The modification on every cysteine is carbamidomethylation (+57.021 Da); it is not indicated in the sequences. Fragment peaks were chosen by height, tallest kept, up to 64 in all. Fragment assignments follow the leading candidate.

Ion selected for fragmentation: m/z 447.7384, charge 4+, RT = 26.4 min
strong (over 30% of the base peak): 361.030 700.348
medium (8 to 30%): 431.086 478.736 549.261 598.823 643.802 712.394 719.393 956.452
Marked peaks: 712.394 y6 | 956.452 y8 +ED | 478.736 y8^2 | 643.802 y11^2 +GCI | 700.348 y12^2 +L | 719.393 b6
Top candidate: FLKLGCIEDTGNHKR [fairly high]
PTMs: only the fixed ones | Molecular formula: C77H126N24O23S | Calculated monoisotopic mass: 1786.9148 Da | Precursor error: +5.4 ppm | Matched intensity: 49% | Bonds covered: 5 of 14 | Observed mass: 1786.924 Da

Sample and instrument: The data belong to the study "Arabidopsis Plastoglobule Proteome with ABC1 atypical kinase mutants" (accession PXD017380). Sample source (organism): Arabidopsis thaliana. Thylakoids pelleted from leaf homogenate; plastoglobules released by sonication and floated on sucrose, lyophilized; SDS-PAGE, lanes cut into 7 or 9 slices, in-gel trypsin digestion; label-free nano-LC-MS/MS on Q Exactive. Recorded for this sample: strain: Col-0; time: 2.5 weeks growth; medium: soil, 16 hour photoperiod. The enzyme used for digestion was trypsin. Acquired on Q Exactive.